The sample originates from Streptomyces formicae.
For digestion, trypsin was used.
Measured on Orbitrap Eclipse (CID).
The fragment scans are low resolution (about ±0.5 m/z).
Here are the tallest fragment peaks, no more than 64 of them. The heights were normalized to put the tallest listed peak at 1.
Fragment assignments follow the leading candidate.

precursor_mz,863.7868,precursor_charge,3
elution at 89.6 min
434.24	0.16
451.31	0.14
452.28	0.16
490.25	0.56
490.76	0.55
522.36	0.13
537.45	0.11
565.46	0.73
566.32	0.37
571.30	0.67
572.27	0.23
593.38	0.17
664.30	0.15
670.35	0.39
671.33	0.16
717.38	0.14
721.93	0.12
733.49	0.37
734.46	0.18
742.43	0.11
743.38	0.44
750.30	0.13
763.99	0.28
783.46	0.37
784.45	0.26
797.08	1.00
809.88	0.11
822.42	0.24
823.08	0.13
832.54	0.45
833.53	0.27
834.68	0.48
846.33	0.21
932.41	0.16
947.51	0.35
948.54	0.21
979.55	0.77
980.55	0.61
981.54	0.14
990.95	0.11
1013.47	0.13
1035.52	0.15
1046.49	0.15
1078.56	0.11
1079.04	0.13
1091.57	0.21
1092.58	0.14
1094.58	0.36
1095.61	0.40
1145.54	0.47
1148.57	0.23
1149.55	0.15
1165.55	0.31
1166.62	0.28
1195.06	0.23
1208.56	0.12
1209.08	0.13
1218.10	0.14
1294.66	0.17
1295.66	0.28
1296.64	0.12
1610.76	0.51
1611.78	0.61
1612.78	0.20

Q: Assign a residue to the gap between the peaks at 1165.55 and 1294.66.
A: They sit 129.11 apart, and that matches glutamate (E) (residue mass 129.04).

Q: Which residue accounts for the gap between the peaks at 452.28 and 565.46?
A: The peaks are 113.18 apart, matching leucine or isoleucine (L/I) with residue mass 113.08.

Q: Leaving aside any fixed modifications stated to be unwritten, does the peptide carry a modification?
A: Yes. To be listed: a TMTpro tag on the N-terminus and carbamidomethylation on C19.

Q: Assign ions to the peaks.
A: 434.24 y3, 452.28 b1, 490.25 y8^2, 565.46 b2, 566.32 b2 13C, 571.30 y4, 572.27 y4 13C, 670.35 y5, 671.33 y5 13C, 733.49 b4, 734.46 b4 13C, 750.30 y13^2, 783.46 y6, 797.08 b13-H2O^2, 832.54 b5, 833.53 b5 13C, 947.51 b6, 948.54 b6 13C, 979.55 y8, 980.55 y8 13C, 1013.47 y19^2, 1079.04 b18^2, 1091.57 b8, 1092.58 b8 13C, 1094.58 y9, 1148.57 b9 or y10-NH3, 1165.55 y10, 1166.62 y10 13C, 1208.56 b20^2, 1294.66 y11, 1295.66 b10, 1296.64 b10 13C, 1610.76 b13, 1611.78 b13 13C

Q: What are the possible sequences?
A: {"(+304.21)-FLPAVDGSGFEADPVLVHC(+57.02)VR": 0.99}

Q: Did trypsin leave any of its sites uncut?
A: No missed sites.

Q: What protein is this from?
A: Acetoacetate decarboxylase (KY5_1742c, A0A291Q4Q6), residues 165 to 185.